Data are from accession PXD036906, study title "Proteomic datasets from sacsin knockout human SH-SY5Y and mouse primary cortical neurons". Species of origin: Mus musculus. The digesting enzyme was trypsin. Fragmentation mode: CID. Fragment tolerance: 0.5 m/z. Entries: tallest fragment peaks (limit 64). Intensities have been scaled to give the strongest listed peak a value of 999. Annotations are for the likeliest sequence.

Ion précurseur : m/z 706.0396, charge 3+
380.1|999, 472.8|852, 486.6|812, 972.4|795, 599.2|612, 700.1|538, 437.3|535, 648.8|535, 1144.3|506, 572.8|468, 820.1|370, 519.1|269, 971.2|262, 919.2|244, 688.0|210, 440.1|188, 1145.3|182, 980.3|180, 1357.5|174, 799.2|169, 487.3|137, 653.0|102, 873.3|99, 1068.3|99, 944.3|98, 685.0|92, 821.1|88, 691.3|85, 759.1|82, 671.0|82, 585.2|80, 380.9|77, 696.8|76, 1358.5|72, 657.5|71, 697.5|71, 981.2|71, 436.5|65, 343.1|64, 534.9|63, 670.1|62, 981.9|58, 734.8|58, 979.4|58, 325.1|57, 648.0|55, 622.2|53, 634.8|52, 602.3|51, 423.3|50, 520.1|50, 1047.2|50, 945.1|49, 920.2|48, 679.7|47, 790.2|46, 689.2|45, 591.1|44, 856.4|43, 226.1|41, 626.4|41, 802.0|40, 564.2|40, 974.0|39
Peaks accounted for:
519.1 → y4+
648.0 → y5+ +E
820.1 → y7+ +N[+0.9840]G
919.2 → y8+ +V
1047.2 → y9+ +Q
1144.3 → y10+ +P
572.8 → y10++
622.2 → y11++ +V
1357.5 → y12+ +N
380.1 → b3++ +[+229.1629]-K[+229.1629]GD
873.3 → b4+ +N
437.3 → b4++
972.4 → b5+ +V
486.6 → b5++
599.2 → b7++ +PQ
648.8 → b8++ +V
734.8 → b10++ +N[+0.9840]G
799.2 → b11++ +E
971.2 → b14++ +NTE
688.0 → y6-NH3+
670.1 → y12-H2O++
700.1 → prec-H2O+++
520.1 → y4+ isotope
689.2 → y6-NH3+ isotope
821.1 → y7+ isotope
920.2 → y8+ isotope
1145.3 → y10+ isotope
1358.5 → y12+ isotope
Shortlist:
1) [+229.1629]-K[+229.1629]GDNVPQVN[+0.9840]GENTER (0.95)
Theoretical neutral mass: 2115.0962 Da | Mass error: +0.4 ppm | Matched intensity: 71% | Bonds covered: 9 of 14 | From protein: SR-related and CTD-associated factor 8 (Scaf8, Q6DID3) | Protein positions: 1204-1218 | Species: Mus musculus | Residues whose order the peaks leave open: K1-D3, N9-G10, N12-E14